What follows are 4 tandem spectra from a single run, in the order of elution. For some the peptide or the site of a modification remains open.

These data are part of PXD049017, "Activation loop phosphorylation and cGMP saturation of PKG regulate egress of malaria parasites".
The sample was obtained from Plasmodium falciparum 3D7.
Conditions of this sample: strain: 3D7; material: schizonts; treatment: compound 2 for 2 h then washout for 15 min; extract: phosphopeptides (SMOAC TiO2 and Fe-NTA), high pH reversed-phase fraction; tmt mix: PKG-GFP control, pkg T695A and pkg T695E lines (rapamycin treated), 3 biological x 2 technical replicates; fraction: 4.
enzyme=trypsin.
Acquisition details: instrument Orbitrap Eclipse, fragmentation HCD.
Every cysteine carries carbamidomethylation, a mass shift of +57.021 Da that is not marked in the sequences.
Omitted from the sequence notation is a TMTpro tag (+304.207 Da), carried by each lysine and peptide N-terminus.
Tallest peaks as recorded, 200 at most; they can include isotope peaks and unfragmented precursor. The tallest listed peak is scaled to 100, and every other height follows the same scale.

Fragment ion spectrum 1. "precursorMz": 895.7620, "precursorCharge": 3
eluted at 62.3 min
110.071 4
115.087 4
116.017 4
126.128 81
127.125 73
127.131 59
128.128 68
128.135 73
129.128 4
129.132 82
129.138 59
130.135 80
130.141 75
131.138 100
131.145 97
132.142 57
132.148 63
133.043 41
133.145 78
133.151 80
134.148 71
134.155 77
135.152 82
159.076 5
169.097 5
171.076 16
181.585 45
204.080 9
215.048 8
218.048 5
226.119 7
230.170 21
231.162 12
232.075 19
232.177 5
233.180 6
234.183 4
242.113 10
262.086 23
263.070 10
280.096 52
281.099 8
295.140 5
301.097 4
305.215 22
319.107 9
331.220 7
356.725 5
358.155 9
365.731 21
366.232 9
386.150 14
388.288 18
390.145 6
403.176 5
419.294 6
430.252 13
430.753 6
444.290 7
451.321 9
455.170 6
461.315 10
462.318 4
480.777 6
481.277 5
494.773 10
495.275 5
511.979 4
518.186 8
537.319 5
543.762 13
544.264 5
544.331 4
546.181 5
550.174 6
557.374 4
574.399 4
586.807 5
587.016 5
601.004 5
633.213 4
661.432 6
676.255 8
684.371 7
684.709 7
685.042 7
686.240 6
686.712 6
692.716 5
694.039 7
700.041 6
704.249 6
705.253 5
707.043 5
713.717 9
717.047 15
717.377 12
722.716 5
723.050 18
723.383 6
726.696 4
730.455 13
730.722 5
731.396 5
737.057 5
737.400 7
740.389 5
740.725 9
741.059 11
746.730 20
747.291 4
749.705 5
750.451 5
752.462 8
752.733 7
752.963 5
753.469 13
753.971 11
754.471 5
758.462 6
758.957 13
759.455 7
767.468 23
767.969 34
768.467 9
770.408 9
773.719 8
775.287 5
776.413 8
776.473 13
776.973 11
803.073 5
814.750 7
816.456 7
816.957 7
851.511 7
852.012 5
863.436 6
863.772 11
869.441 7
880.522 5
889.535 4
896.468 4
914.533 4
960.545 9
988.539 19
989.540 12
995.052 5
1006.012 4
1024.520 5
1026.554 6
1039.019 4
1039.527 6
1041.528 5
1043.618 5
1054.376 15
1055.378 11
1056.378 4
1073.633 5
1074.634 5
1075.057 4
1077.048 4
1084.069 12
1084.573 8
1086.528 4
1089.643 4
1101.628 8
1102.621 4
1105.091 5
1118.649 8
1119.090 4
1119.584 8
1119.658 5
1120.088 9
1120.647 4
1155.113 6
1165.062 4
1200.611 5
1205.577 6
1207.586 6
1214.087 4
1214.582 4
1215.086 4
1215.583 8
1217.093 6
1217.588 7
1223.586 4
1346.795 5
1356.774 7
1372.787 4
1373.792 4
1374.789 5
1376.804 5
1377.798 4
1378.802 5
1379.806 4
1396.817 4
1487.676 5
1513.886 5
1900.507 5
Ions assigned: y(2) +CT 280.096; y(10) 1054.376; b(1) +R 461.315; b(1)(2+) 231.162; b(2) +L 574.399; b(3) +S 661.432; b(3)(2+) 331.220; b(6)(2+) +S[Phospho]EE 543.762; b(8)(2+) +IK 816.456; y(2)-H2O 262.086; b(2)-NH3 557.374; b(4)-H3PO4 730.455; b(4)-H3PO4(2+) 365.731; b(5)-H3PO4(2+) 430.252; b(6)-H3PO4 988.539; b(6)-H3PO4(2+) 494.773; b(7)-H3PO4 1101.628; b(8)-H3PO4(2+) 767.468; b(10)-H3PO4(2+) 851.511; b(15)-H3PO4(2+) 1119.090; int PAG 226.119; int CSA-H2O 301.097; int CSA 319.107; int PAGC 386.150; int CSAA 390.145; int PAGCC 546.181; int PAGCCS 633.213; imm(C(cam)) 133.043; intact tag 305.215; tag reporter 126.128; tag reporter 127.125; tag reporter 127.131; tag reporter 128.128; tag reporter 128.135; tag reporter 129.128; tag reporter 129.132; tag reporter 129.138; tag reporter 130.135; tag reporter 130.141; tag reporter 131.138; tag reporter 131.145; tag reporter 132.142; tag reporter 132.148; tag reporter 133.145; tag reporter 133.151; tag reporter 134.148; tag reporter 134.155; tag reporter 135.152; y(2)+i 281.099; b(4)-H3PO4(2+)+i 366.232; b(5)-H3PO4(2+)+i 430.753; b(1)+i 462.318; b(6)-H3PO4(2+)+i 495.275; b(6)(2+)+i 544.264; b(8)-H3PO4(2+)+i 767.969; b(8)-H3PO4(2+)+2i 768.467; b(8)(2+)+i 816.957; b(10)-H3PO4(2+)+i 852.012; b(6)-H3PO4+i 989.540; y(10)+i 1055.378; y(10)+2i 1056.378; b(15)-H3PO4(2+)+i 1119.584; b(15)-H3PO4(2+)+2i 1120.088
Call: RLSS[Phospho]EEIKPAGCCSAACT
ID confidence: 99%
Alternatives: none found

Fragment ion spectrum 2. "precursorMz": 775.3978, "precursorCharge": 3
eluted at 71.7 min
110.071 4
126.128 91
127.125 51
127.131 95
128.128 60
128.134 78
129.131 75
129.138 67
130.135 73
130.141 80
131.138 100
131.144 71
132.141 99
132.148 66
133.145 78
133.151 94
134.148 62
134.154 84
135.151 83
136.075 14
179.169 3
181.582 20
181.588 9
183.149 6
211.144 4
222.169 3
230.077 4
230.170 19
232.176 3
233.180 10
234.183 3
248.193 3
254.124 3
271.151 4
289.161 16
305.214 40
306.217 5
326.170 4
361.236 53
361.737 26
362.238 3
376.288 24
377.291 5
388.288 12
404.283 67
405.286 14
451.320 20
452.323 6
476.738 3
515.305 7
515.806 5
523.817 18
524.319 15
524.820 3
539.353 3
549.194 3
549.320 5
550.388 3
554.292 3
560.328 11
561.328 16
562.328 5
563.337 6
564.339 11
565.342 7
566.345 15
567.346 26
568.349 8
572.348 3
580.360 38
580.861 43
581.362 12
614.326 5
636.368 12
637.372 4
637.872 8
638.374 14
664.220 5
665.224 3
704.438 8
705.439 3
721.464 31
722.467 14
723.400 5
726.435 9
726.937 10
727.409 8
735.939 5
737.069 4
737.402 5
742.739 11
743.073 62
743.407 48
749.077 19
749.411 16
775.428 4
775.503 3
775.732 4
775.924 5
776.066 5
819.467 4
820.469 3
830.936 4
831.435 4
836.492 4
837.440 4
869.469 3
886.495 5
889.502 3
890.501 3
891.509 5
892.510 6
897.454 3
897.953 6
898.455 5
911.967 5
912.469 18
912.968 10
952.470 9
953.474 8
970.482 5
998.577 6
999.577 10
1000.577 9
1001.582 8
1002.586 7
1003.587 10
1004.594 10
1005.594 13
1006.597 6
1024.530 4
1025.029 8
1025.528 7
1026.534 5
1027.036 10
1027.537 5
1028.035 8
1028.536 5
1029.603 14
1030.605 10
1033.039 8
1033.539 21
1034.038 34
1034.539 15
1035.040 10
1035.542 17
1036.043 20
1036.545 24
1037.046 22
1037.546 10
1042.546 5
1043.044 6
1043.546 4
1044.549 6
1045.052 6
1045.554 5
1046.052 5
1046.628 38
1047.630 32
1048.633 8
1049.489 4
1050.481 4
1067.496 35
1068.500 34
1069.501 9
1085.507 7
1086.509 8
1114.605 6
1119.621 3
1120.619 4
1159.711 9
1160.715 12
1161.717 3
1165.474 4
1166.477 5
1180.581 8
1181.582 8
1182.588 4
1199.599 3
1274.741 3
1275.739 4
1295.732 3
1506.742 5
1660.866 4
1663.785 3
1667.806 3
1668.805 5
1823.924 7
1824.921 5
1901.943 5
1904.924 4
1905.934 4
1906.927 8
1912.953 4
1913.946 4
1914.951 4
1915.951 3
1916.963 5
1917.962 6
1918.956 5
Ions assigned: y(1) +K 451.320; y(3) +NR 721.464; y(3)(2+) 361.236; y(4) +D 836.492; y(6) +PL 1046.628; y(6)(2+) 523.817; y(7) +I 1159.711; y(7)(2+) 580.360; y(8) +D 1274.741; y(8)(2+) 637.872; b(1) +V 404.283; b(2) +Y 567.346; b(7) 1165.474; y(3)-NH3 704.438; y(4)-NH3 819.467; y(6)-NH3 1029.603; y(6)-NH3(2+) 515.305; y(13)-H3PO4(2+) 911.967; b(3)-H3PO4 636.368; b(4)-H3PO4 723.400; b(5)-H3PO4 837.440; b(6)-H3PO4 952.470; b(7)-H3PO4 1067.496; b(8)-H3PO4 1180.581; a(1) 376.288; a(2) 539.353; p-H3PO4(3+) 742.739; int DIP 326.170; imm(Y) 136.075; intact tag 305.214; tag reporter 126.128; tag reporter 127.125; tag reporter 127.131; tag reporter 128.128; tag reporter 128.134; tag reporter 129.131; tag reporter 129.138; tag reporter 130.135; tag reporter 130.141; tag reporter 131.138; tag reporter 131.144; tag reporter 132.141; tag reporter 132.148; tag reporter 133.145; tag reporter 133.151; tag reporter 134.148; tag reporter 134.154; tag reporter 135.151; intact tag+i 306.217; y(3)(2+)+i 361.737; y(3)(2+)+2i 362.238; a(1)+i 377.291; b(1)+i 405.286; y(1)+i 452.323; y(6)-NH3(2+)+i 515.806; y(6)(2+)+i 524.319; y(6)(2+)+2i 524.820; b(2)+i 568.349; y(7)(2+)+i 580.861; y(7)(2+)+2i 581.362; b(3)-H3PO4+i 637.372; y(3)-NH3+i 705.439; y(3)+i 722.467; y(4)-NH3+i 820.469; b(6)-H3PO4+i 953.474; y(6)-NH3+i 1030.605; y(6)+i 1047.630; y(6)+2i 1048.633; b(7)-H3PO4+i 1068.500; b(7)-H3PO4+2i 1069.501; y(7)+i 1160.715; y(7)+2i 1161.717; b(7)+i 1166.477; b(8)-H3PO4+i 1181.582; b(8)-H3PO4+2i 1182.588; y(8)+i 1275.739
Call: VYS[Phospho]SNDDIPLDNRK
ID confidence: 65%
Alternatives: VYSS[Phospho]NDDIPLDNRK [30%]
Same sequence; the site is what is uncertain.

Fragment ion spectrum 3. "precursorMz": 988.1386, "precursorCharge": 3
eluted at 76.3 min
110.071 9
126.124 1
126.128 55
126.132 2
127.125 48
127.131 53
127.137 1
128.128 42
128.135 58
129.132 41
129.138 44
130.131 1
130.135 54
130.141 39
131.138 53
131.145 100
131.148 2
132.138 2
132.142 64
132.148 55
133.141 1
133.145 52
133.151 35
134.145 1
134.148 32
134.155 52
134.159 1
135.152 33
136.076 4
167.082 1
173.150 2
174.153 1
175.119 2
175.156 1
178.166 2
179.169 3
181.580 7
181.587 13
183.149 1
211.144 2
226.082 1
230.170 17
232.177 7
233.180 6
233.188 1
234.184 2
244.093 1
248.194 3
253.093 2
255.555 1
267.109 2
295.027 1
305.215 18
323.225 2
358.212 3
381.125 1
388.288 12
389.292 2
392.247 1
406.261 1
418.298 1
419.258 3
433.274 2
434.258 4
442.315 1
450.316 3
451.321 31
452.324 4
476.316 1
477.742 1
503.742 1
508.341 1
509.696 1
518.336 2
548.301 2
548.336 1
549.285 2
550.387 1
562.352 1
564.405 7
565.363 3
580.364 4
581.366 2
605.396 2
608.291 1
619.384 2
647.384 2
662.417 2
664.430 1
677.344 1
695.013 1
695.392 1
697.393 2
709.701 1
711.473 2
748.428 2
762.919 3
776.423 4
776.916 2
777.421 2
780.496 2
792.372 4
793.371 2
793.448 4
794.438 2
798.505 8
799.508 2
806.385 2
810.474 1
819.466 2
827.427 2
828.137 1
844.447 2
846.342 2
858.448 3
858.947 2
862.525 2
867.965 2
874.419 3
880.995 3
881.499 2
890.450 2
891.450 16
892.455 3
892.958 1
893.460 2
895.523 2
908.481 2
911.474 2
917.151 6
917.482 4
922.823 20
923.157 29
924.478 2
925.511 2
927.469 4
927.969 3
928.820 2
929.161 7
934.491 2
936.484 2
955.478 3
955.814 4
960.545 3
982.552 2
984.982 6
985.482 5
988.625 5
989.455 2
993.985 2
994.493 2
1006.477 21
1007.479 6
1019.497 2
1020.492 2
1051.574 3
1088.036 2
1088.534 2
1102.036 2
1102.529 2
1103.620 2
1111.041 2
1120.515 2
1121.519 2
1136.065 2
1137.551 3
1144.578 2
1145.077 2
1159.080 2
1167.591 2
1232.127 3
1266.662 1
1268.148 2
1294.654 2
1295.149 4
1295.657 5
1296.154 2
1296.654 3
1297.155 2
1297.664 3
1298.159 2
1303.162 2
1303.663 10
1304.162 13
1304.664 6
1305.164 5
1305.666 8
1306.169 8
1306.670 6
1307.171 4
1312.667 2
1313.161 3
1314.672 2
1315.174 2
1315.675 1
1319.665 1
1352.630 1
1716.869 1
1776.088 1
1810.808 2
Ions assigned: y(1) +K 451.321; y(2) +I 564.405; y(3) +F 711.473; b(2) +GR 518.336; b(3) +E 647.384; b(4) +E 776.423; b(5) +D 891.450; b(6) +D 1006.477; b(6)(2+) 503.742; b(7) +N 1120.515; b(9)(2+) +KY 858.448; y(4)-H3PO4 780.496; y(5)-H3PO4 895.523; y(6)-H3PO4 982.552; b(5)-NH3 874.419; b(12)-H3PO4(2+) 993.985; a(3) 619.384; a(4) 748.428; p-H3PO4(3+) 955.478; imm(Y) 136.076; intact tag 305.215; tag reporter 126.124; tag reporter 126.128; tag reporter 126.132; tag reporter 127.125; tag reporter 127.131; tag reporter 127.137; tag reporter 128.128; tag reporter 128.135; tag reporter 129.132; tag reporter 129.138; tag reporter 130.131; tag reporter 130.135; tag reporter 130.141; tag reporter 131.138; tag reporter 131.145; tag reporter 131.148; tag reporter 132.138; tag reporter 132.142; tag reporter 132.148; tag reporter 133.141; tag reporter 133.145; tag reporter 133.151; tag reporter 134.145; tag reporter 134.148; tag reporter 134.155; tag reporter 134.159; tag reporter 135.152; y(1)+i 452.324; b(4)+i 777.421; b(9)(2+)+i 858.947; b(5)+i 892.455; b(5)+2i 893.460; p-H3PO4(3+)+i 955.814; b(12)-H3PO4(2+)+i 994.493; b(6)+i 1007.479; b(7)+i 1121.519
Call: GREEDDNKYS[Phospho]SDS[Phospho]FIK
ID confidence: 45%
Alternatives: GREEDDNKYS[Phospho]S[Phospho]DSFIK [40%]; GREEDDNKYSS[Phospho]DS[Phospho]FIK [10%]
Same sequence; the site is what is uncertain.

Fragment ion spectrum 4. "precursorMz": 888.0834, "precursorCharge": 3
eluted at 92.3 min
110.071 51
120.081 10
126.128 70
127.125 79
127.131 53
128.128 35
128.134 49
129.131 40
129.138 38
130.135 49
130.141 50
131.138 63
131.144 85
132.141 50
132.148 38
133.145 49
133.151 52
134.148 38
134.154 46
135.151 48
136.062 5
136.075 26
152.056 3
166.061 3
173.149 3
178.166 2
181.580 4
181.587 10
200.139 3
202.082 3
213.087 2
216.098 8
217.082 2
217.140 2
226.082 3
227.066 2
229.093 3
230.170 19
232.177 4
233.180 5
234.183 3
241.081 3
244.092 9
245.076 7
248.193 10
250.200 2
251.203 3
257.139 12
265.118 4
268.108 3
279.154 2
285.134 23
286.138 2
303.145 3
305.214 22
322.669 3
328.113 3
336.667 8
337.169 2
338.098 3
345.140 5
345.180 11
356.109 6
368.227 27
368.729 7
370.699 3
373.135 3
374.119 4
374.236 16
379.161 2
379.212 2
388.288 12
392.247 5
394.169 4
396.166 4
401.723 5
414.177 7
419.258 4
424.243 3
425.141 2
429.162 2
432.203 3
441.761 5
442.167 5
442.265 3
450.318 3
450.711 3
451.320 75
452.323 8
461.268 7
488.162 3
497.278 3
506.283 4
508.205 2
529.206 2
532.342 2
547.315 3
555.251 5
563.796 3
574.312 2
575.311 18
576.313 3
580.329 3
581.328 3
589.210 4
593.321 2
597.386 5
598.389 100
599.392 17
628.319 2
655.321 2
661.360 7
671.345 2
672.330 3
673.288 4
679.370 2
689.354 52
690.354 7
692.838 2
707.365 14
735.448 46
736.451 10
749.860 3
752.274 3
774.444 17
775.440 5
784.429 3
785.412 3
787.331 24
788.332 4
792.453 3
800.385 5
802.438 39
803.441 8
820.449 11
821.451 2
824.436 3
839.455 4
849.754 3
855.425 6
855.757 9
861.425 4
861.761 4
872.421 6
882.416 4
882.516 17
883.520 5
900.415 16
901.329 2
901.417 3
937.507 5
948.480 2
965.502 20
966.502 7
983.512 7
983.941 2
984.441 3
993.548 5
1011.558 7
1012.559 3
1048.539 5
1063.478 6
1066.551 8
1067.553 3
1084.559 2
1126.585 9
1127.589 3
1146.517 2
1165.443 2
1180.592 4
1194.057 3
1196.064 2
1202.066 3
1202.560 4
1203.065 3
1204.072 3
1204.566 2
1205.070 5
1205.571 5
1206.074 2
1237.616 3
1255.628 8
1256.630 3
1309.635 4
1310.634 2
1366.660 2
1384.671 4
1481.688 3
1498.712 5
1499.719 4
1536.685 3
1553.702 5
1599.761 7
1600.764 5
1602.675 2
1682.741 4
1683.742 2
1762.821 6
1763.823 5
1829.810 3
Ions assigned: y(1) +K 451.320; y(2) +F 598.389; y(3) +H 735.448; y(3)(2+) 368.227; y(4) +F 882.516; y(4)(2+) 441.761; y(5) +E 1011.558; y(5)(2+) 506.283; y(6) +D 1126.585; y(6)(2+) 563.796; y(7) +E 1255.628; y(7)(2+) 628.319; y(8) +E 1384.671; y(8)(2+) 692.838; y(9) +N 1498.712; y(9)(2+) 749.860; y(10) +T 1599.761; y(10)(2+) 800.385; y(11) +Y 1762.821; b(1) +S 392.247; b(3) +S[Phospho]N 673.288; b(4) +N 787.331; b(5) +I 900.415; b(6) +Y 1063.478; y(5)-H2O 993.548; y(5)-H2O(2+) 497.278; y(7)-H2O 1237.616; y(8)-H2O 1366.660; y(9)-NH3 1481.688; b(2)-H3PO4 461.268; b(3)-H3PO4 575.311; b(4)-H3PO4 689.354; b(5)-H3PO4 802.438; b(6)-H3PO4 965.502; b(7)-H3PO4 1066.551; b(7)-H2O 1146.517; b(8)-H3PO4 1180.592; b(9)-H3PO4 1309.635; b(11)-H3PO4 1553.702; b(12)-H3PO4 1682.741; b(13)-H3PO4 1829.810; b(14)-H3PO4(2+) 983.941; a(5) 872.421; p-H3PO4(3+) 855.425; int TN 216.098; int ED-CO 217.082; int NE-H2O 226.082; int ED-H2O 227.066; int NN 229.093; int NE 244.092; int ED 245.076; int FH-CO 257.139; int YT 265.118; int FH 285.134; int TNE 345.140; int EED-H2O 356.109; int NEE 373.135; int EED 374.119; int YTN 379.161; int EFH-H2O 396.166; int EFH 414.177; int FHF 432.203; int NEED 488.162; int YTNE 508.205; int DEFH 529.206; imm(H) 110.071; imm(F) 120.081; imm(Y) 136.075; intact tag 305.214; tag reporter 126.128; tag reporter 127.125; tag reporter 127.131; tag reporter 128.128; tag reporter 128.134; tag reporter 129.131; tag reporter 129.138; tag reporter 130.135; tag reporter 130.141; tag reporter 131.138; tag reporter 131.144; tag reporter 132.141; tag reporter 132.148; tag reporter 133.145; tag reporter 133.151; tag reporter 134.148; tag reporter 134.154; tag reporter 135.151; int FH+i 286.138; y(3)(2+)+i 368.729; y(4)(2+)+i 442.265; y(1)+i 452.323; b(3)-H3PO4+i 576.313; y(2)+i 599.392; b(4)-H3PO4+i 690.354; y(3)+i 736.451; b(4)+i 788.332; b(5)-H3PO4+i 803.441; p-H3PO4(3+)+i 855.757; y(4)+i 883.520; b(5)+i 901.417; b(6)-H3PO4+i 966.502; b(14)-H3PO4(2+)+i 984.441; y(5)+i 1012.559; b(7)-H3PO4+i 1067.553; y(6)+i 1127.589; y(7)+i 1256.630; b(9)-H3PO4+i 1310.634; y(9)+i 1499.719; y(10)+i 1600.764; b(12)-H3PO4+i 1683.742; y(11)+i 1763.823
Call: SS[Phospho]NNIYTNEEDEFHFK
ID confidence: 70%
Alternatives: S[Phospho]SNNIYTNEEDEFHFK [25%]
Same sequence; the site is what is uncertain.